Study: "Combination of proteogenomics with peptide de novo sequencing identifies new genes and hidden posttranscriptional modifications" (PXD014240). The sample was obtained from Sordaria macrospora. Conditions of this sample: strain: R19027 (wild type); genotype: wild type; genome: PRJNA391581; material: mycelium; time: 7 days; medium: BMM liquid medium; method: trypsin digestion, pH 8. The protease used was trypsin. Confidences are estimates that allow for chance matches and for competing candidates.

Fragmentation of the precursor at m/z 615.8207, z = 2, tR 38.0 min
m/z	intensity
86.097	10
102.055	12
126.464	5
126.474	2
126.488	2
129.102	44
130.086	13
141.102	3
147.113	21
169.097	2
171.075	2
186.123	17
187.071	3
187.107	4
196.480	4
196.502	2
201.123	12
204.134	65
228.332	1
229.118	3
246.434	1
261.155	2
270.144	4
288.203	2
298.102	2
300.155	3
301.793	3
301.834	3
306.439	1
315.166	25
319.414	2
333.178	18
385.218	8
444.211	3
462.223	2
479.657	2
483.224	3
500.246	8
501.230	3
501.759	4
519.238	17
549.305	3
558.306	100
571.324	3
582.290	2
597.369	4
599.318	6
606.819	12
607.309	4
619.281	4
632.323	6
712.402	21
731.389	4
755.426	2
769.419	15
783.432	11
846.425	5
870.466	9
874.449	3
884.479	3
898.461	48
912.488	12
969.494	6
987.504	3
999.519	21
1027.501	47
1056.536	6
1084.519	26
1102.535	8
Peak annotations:
  147.113 y1
  204.134 y2
  333.178 y3
  462.223 y4
  519.238 y5
  632.323 y6
  731.389 y7
  846.425 y8
  501.759 y9++
  558.306 y10++
  229.118 b2
  385.218 b3
  500.246 b4
  599.318 b5
  712.402 b6
  769.419 b7
  898.461 b8
  1027.501 b9
  1084.519 b10
  129.102 y1-H2O
  130.086 y1-NH3
  186.123 y2-H2O
  187.107 y2-NH3
  315.166 y3-H2O
  444.211 y4-H2O
  501.230 y5-H2O
  549.305 y10-H2O++
  483.224 b4-NH3
  582.290 b5-NH3
  201.123 a2
  870.466 a8
  1056.536 a10
  606.819 precursor-H2O++
  607.309 precursor-NH3++
  187.071 internal GE
  300.155 internal LGE
  86.097 immonium L/I
  102.055 immonium E
Candidate: DIRDVLGEEGK
Confidence in the match: very strong
Other contenders: none close
Elemental formula: C51H87N15O20 | Theoretical neutral mass: 1229.6252 Da | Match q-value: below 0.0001 | From protein: Pyruvate kinase (SMACR_04927, A0A8S8ZME6) | Location: 236-246 | Taxon: Sordaria macrospora